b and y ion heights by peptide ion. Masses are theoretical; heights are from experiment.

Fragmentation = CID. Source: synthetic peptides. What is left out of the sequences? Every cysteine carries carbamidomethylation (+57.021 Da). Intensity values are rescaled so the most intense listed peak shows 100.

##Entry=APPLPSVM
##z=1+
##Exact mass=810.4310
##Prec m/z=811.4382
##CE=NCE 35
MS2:
249.127(2.0) "y2";
266.150(5.0) "b3";
336.159(1.0) "y3";
379.234(17.0) "b4";
433.212(62.0) "y4";
476.287(17.0) "b5";
546.296(2.0) "y5";
563.319(5.0) "b6";
643.348(100.0) "y6";
662.387(44.0) "b7"

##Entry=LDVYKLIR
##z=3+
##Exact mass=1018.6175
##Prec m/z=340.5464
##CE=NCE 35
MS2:
175.119(1.0) "y1";
201.147(8.0) "y3(2+)";
229.118(9.0) "b2";
265.195(1.0) "y4(2+)";
288.203(4.0) "y2";
310.176(1.0) "b5(2+)";
328.187(1.0) "b3";
346.726(4.0) "y5(2+)";
396.261(49.0) "y6(2+)";
401.287(6.0) "y3";
453.774(100.0) "y7(2+)";
529.382(2.0) "y4"

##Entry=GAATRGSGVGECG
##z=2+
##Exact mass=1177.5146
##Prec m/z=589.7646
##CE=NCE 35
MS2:
236.070(35.0) "y2";
329.667(2.0) "b8(2+)";
365.113(4.0) "y3";
407.712(1.0) "b10(2+)";
422.134(39.0) "y4";
457.252(12.0) "b5";
472.233(7.0) "b11(2+)";
490.217(6.0) "y10(2+)";
514.273(7.0) "b6";
521.202(13.0) "y5";
525.735(20.0) "y11(2+)";
552.249(39.0) "b12(2+)";
561.254(2.0) "y12(2+)";
578.224(13.0) "y6";
601.305(19.0) "b7";
658.327(10.0) "b8";
665.256(5.0) "y7";
722.277(11.0) "y8";
757.395(100.0) "b9";
814.417(11.0) "b10";
878.378(7.0) "y9";
943.459(55.0) "b11";
979.426(4.0) "y10";
1050.463(2.0) "y11"